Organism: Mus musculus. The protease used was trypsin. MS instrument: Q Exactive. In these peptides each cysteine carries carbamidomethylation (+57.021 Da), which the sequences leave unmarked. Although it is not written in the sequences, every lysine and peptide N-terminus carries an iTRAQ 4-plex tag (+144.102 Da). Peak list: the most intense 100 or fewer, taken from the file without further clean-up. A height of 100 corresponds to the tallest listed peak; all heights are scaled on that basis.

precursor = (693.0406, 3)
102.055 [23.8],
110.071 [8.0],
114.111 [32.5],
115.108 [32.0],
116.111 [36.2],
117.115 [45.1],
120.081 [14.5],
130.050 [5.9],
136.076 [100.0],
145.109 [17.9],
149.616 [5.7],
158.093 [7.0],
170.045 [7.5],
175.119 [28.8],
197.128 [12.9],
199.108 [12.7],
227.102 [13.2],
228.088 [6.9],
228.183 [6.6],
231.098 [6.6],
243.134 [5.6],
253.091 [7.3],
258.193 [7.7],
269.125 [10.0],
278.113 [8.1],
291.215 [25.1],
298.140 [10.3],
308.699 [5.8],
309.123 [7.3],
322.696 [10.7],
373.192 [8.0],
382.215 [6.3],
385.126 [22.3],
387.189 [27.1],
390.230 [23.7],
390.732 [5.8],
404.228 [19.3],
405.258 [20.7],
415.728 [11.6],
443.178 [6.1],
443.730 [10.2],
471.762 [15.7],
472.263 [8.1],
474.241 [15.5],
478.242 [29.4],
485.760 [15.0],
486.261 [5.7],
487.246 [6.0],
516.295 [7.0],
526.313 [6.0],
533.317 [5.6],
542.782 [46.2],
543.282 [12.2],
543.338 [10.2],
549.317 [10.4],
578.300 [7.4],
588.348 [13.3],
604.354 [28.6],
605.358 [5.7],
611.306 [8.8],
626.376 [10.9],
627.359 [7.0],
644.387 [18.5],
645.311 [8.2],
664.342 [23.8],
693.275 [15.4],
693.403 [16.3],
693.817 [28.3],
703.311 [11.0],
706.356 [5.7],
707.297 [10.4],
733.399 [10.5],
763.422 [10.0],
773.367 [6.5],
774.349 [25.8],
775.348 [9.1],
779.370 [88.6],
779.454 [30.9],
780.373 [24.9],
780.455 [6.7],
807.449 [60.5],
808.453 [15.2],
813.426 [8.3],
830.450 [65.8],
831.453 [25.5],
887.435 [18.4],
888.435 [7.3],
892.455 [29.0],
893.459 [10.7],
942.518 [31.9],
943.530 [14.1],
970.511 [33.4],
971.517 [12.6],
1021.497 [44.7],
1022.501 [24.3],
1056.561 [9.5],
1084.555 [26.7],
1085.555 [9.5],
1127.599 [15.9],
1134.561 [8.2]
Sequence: IYGADDIELLPEAQNK, high, 99%
Modified residues: only the fixed ones
Formula: C87[13C]6H149N21[15N]2O30
Precursor mass error: +0.8 ppm
Share of listed intensity explained: 44%
Protein: C-1-tetrahydrofolate synthase, cytoplasmic (Mthfd1, Q922D8)
Taxon: Mus musculus
Observed mass: 2076.100 Da
Matched peaks: immonium Y 136.076, b6 779.370, y6 830.450, reporter ion 117.115, b8 1021.497, reporter ion 116.111, reporter ion 114.111, reporter ion 115.108, b7 892.455, y4 604.354, y6 M+1 831.453, y1 291.215, b6 M+1 780.373, b8 M+1 1022.501, immonium E 102.055, b5 664.342, y2 405.258, whole tag 145.109, y6^2 415.728, b7 M+1 893.459, y5 733.399, b4 549.317, int. PEA 298.140, y6-NH3 813.426, b1 258.193, y3-NH3 516.295, y4 M+1 605.358, y3 533.317